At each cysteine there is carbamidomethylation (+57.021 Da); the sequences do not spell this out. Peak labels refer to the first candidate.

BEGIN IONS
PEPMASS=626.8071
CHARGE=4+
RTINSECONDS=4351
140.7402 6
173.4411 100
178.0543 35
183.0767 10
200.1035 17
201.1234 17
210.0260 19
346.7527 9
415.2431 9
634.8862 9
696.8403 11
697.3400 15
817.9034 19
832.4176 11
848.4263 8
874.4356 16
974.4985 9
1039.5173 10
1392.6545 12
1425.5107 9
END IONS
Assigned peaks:
817.9034: y13²⁺
200.1035: b2
874.4356: y14²⁺
697.3400: y11²⁺ M+1
1392.6545: y11
696.8403: y11²⁺
183.0767: b2-NH3
974.4985: y16²⁺
Best hit: AQEVEAELLESHQEETQQLHR (confidence 90%)
Chemical formula: C104H166N32O40 | Theoretical neutral mass: 2503.1939 Da | Organism: Mus musculus | Observed mass: 2503.199 Da

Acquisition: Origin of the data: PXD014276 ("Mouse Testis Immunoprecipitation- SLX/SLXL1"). Sample organism: Mus musculus. Immunoprecipitation of SLX/SLXL1 from mouse testis lysate followed by mass spectrometry. Testes from wild type, Slx knockout, Slxl1 knockout and double knockout males were compared to identify interacting proteins. Protein digestion was performed with trypsin. These are HCD spectra.